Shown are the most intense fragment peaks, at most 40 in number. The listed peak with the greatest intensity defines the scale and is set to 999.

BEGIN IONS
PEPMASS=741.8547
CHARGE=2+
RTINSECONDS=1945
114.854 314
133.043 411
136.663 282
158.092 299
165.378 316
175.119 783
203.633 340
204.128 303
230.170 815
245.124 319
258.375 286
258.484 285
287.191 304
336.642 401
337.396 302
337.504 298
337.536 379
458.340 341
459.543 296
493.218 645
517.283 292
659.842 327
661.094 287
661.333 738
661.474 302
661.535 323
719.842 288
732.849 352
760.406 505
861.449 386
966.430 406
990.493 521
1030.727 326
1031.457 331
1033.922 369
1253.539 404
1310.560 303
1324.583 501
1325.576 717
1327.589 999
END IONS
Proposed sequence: [TMT6plex]-GTEGSVTEC[Carbamidomethyl]ASR
How sure: confident, 99%
Molecular formula: C55[13C]4H100N17[15N]O24S; Monoisotopic mass: 1481.6983 Da; Explained intensity: 41%; Backbone bonds with an ion: 7 of 11; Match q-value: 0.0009; Protein match: Lysyl oxidase homolog 3 (Loxl3, Q9Z175); Location: 117-128; Protein's organism: Mus musculus
Interpreted peaks: 175.119 is y1, 493.218 is y4, 966.430 is y9, 287.191 is b1, 517.283 is b3, 661.333 is b5, 760.406 is b6, 861.449 is b7, 990.493 is b8, 158.092 is y1-NH3, 245.124 is y2-NH3, 732.849 is parent-H2O++, 133.043 is imm C(cam), 230.170 is tag ion

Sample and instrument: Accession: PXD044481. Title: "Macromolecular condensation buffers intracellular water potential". Sample origin: Mus musculus. The sample: material: primary lung fibroblasts; tmt channels: control, hypoosmotic, hyperosmotic, low temperature, high temperature (duplicates) mixed in one run. The proteins were cleaved with trypsin. Tandem mass spectra were obtained on Q Exactive by means of HCD fragmentation.